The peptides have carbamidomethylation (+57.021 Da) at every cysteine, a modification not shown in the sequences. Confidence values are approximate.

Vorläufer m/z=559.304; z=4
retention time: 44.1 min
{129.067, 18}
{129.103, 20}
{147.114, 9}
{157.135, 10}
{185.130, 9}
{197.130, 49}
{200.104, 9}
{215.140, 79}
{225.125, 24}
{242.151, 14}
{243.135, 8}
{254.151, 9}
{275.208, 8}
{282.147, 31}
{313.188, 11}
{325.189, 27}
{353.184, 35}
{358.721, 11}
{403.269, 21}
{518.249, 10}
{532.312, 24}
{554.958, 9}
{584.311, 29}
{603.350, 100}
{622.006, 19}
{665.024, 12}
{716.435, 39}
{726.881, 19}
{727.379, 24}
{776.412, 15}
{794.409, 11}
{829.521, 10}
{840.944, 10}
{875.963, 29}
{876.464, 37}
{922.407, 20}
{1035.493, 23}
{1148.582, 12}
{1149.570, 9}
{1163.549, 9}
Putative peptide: EIGAIAQVHAENGDLIAEGAKK, high
PTMs: none; Elemental formula: C96H160N28O33; Share of listed intensity explained: 76%; Protein: Dihydropyrimidinase (DPYS, Q14117); Species: Homo sapiens; Precursor neutral mass: 2233.187 Da
Matched peaks:
129.07: int(GA)
129.10: y1-H2O
147.11: y1
157.14: int(AI-CO)
185.13: int(AI)
200.10: int(AQ)
215.14: a2
225.13: b2-H2O
242.15: int(IGA)
243.14: b2
275.21: y2
282.15: b3-H2O
313.19: int(IAQ)
353.18: b4-H2O
358.72: y7++
403.27: y4
532.31: y5
584.31: y17+++
603.35: y6
622.01: y18+++
716.44: y7
726.88: y14++
727.38: y14++ iso1
776.41: y15++
829.52: y8
875.96: y17++
876.46: y17++ iso1

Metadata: Taxon: Homo sapiens. Protein digestion was performed with trypsin. Fragmentation | HCD.